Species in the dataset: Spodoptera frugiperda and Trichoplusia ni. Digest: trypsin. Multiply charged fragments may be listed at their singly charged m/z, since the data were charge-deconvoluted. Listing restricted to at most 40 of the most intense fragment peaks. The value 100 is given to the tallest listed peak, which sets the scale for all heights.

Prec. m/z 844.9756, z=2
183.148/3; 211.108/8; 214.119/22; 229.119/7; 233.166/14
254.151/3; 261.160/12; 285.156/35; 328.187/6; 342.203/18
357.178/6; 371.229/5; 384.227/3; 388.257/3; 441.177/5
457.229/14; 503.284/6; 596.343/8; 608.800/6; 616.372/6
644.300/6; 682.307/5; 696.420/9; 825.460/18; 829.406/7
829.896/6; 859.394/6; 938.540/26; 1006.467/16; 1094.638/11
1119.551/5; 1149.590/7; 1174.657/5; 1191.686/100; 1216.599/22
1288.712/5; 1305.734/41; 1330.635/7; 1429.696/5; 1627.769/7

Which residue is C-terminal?
Arginine, written R.

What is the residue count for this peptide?
A total of 16 residues.

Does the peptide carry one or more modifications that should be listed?
No reportable modification.

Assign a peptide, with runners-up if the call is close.
VNAVNPGVIETGIHLR
Confidence in the match: 99%

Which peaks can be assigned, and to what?
| m/z | ion |
|---|---|
| 1191.686 | y11 |
| 1305.734 | y12 |
| 285.156 | b3 |
| 938.540 | y8 |
| 214.119 | b2 |
| 342.203 | int. VIE |
| 825.460 | y7 |
| 1094.638 | y10 |
| 696.420 | y6 |
| 596.343 | y11^2 |
| 1288.712 | y12-NH3 |
| 1174.657 | y11-NH3 |
| 384.227 | b4 |
| 254.151 | int. PGV |